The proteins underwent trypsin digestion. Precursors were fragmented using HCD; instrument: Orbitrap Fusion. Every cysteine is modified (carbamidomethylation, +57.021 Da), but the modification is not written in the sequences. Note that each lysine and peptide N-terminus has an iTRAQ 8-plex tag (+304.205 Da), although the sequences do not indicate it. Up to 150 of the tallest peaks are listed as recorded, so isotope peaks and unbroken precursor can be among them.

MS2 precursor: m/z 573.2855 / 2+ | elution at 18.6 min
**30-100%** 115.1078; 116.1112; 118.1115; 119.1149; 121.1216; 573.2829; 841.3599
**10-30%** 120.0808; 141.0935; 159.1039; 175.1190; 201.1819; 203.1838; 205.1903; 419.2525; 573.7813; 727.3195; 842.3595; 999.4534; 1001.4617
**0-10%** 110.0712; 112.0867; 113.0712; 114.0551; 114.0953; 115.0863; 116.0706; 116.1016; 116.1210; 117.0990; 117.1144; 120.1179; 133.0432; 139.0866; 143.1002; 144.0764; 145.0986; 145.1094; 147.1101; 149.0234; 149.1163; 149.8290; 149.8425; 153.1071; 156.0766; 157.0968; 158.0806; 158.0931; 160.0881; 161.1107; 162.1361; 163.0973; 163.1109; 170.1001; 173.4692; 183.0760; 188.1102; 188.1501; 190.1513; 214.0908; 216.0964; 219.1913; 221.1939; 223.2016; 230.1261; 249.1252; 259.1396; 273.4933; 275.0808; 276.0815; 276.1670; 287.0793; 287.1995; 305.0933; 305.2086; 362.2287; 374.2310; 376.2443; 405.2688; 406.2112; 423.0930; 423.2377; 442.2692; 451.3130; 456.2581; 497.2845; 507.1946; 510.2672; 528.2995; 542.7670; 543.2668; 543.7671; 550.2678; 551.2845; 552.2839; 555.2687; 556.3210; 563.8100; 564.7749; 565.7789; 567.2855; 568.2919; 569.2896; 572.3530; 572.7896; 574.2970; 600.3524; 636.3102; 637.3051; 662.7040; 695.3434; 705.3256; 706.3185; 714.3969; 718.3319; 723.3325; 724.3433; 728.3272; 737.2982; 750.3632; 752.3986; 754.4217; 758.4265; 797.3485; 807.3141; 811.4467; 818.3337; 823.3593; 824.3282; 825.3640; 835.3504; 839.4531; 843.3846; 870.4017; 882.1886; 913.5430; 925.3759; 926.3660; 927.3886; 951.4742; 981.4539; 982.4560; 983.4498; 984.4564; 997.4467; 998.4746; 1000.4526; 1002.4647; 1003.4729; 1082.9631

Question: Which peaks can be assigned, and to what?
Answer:
  175.12 y1 +R
  276.17 y2 +T
  423.24 y3 +F
  510.27 y4 +S
  567.29 y5 +G
  727.32 y6 +C
  419.25 b1 +N
  636.31 b3 +CG
  723.33 b4 +S
  870.40 b5 +F
  158.09 y1-NH3
  259.14 y2-NH3
  406.21 y3-NH3
  550.27 y5-NH3
  705.33 b4-H2O
  706.32 b4-NH3
  551.28 a2
  695.34 a4
  564.77 precursor-NH3²⁺
  287.08 internal CGS-H2O
  305.09 internal CGS
  112.09 immonium R-NH3
  133.04 immonium C(cam)
  115.11 reporter
  116.10 reporter
  116.11 reporter
  116.12 reporter
  117.11 reporter
  118.11 reporter
  119.11 reporter
  120.12 reporter
  121.12 reporter
  552.28 a2 M+1
  568.29 y5 M+1
  728.33 y6 M+1

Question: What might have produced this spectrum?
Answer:
1. NCGSFTR: very strong